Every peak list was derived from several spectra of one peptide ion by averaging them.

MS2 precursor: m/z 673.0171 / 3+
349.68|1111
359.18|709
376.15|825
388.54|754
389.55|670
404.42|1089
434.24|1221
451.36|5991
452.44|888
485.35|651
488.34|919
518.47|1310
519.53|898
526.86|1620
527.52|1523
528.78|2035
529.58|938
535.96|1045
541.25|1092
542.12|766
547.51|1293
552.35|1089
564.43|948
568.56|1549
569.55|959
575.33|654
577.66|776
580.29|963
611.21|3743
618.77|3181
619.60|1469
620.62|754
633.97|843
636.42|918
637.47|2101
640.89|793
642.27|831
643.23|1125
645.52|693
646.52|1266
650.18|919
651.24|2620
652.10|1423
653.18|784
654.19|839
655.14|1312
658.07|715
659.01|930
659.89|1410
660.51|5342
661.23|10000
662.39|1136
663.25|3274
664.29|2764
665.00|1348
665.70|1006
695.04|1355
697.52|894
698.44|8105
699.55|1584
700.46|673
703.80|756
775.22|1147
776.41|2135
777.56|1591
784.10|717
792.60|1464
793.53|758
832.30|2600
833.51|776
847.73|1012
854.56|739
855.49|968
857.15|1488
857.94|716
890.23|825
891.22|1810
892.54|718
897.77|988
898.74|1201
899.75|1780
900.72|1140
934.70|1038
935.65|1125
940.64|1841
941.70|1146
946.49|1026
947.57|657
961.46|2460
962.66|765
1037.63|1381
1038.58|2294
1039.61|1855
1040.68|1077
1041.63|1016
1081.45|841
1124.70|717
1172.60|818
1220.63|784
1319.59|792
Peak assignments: y3 = 698.44, y1 = 451.36, b10++ = 660.51, y2 = 611.21, b5 = 832.30, b6 = 961.46, y7++ = 528.78, y3 13C = 699.55, y12++ = 792.60, b1 = 434.24, y9++ = 650.18, y1 13C = 452.44, y9-H2O++ = 640.89, b10 = 1319.59, b9 = 1220.63, b6 13C = 962.66, b11++ = 703.80, y5 = 854.56, y6++ = 485.35
Ranking:
1) (itraq8)-EIDGLESN(deam)GVSC(cam)K(itraq8) [secure, 99%]
Modified residues: an iTRAQ 8-plex tag on the N-terminus, deamidation on N8, carbamidomethylation on C12 and an iTRAQ 8-plex tag on K13
Formula: C70[13C]14H141N21[15N]2O31S
Theoretical neutral mass: 2016.0295 Da
Explained intensity: 28%
From protein: Adenylosuccinate synthetase, chloroplastic (PURA, Q96529)
Location: 148-160
Order not fixed by the main ion series: I2-G4

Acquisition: The sample under study is from Arabidopsis thaliana. These are CID spectra. The fragment scans are low resolution (about ±0.5 m/z).